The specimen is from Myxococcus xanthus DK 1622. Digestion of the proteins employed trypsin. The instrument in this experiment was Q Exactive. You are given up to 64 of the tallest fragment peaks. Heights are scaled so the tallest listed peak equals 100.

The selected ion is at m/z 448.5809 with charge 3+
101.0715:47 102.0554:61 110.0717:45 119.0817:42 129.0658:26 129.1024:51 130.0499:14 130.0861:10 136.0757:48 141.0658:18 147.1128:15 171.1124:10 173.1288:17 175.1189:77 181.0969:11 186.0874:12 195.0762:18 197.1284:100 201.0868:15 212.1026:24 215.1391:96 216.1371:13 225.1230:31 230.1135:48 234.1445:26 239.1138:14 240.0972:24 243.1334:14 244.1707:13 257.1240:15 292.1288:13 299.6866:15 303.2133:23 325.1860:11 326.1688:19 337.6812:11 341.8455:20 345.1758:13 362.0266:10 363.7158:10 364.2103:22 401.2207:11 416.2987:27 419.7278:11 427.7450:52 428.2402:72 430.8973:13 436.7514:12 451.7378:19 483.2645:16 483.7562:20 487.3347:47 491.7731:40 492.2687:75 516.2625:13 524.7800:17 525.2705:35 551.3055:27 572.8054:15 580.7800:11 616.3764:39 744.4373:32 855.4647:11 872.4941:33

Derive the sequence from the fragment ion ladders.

Precursor m/z 448.5809 at 3+ works out to 1342.721 Da neutral mass.

y ladder, read from the C-terminal end, beginning with water plus a proton (19.018):
y1 175.1189: +156.1011 = R
y2 303.2133: +128.0944 = K
y3 416.2987: +113.0854 = L/I
y4 487.3347: +71.0360 = A
y5 616.3764: +129.0417 = E
y6 744.4373: +128.0609 = Q
y7 872.4941: +128.0568 = Q
Final y -> MH+: 471.23 = an unassigned stretch

Sequence with mass gaps: <471.23>QQEALKR. L = Leu or Ile.

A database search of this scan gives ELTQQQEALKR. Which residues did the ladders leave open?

- ELTQ: calculated 471.233, observed 471.23
Whole peptide: calculated 1342.720 Da, measured 1342.721.

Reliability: near certain
Peak annotations: 101.0715 is imm. Q | 102.0554 is a1 | 175.1189 is y1 | 201.0868 is internal EA | 212.1026 is internal TQ-18 | 215.1391 is a2 | 225.1230 is b2-18 | 230.1135 is internal TQ | 243.1334 is b2 | 244.1707 is y4(2+) | 257.1240 is internal QQ | 299.6866 is y5-18(2+) | 303.2133 is y2 | 326.1688 is b3-18 | 363.7158 is y6-18(2+) | 364.2103 is y6-17(2+) | 416.2987 is y3 | 427.7450 is y7-18(2+) | 428.2402 is y7-17(2+) | 436.7514 is y7(2+) | 487.3347 is y4 | 491.7731 is y8-18(2+) | 492.2687 is y8-17(2+) | 551.3055 is y9(2+) | 616.3764 is y5 | 744.4373 is y6 | 855.4647 is y7-17 | 872.4941 is y7